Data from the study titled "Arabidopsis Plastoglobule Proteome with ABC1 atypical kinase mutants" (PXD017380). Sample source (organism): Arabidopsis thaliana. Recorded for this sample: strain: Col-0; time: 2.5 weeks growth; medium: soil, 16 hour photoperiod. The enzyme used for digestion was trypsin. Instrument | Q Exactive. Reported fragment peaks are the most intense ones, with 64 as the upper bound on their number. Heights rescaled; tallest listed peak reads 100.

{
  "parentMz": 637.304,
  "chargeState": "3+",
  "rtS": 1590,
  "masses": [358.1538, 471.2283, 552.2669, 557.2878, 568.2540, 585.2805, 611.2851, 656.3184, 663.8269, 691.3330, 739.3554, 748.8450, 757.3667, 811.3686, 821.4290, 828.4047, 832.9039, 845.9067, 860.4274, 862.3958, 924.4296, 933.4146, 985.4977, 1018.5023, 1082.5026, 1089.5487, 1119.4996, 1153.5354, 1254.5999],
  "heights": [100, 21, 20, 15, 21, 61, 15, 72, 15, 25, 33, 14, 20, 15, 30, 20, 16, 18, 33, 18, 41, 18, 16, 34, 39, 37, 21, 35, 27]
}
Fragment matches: y6 821.4290; y7 924.4296; y9 1082.5026; y10 1153.5354; y11 1254.5999; b3 358.1538; b5 585.2805; b6 656.3184; b7 757.3667; b8 828.4047; y9-CH4SO 1018.5023; y10-CH4SO 1089.5487; b5-NH3 568.2540; b7-H2O 739.3554; b8-NH3 811.3686; a5 557.2878
Peptide call: GHYLNATAGTCEEM[Oxidation]IKR (50%); alternatively GHYLNATAGTCEEM[Oxidation]LKR (50%)
I/L variants: identical fragment masses.
Observed mass: 1908.890 Da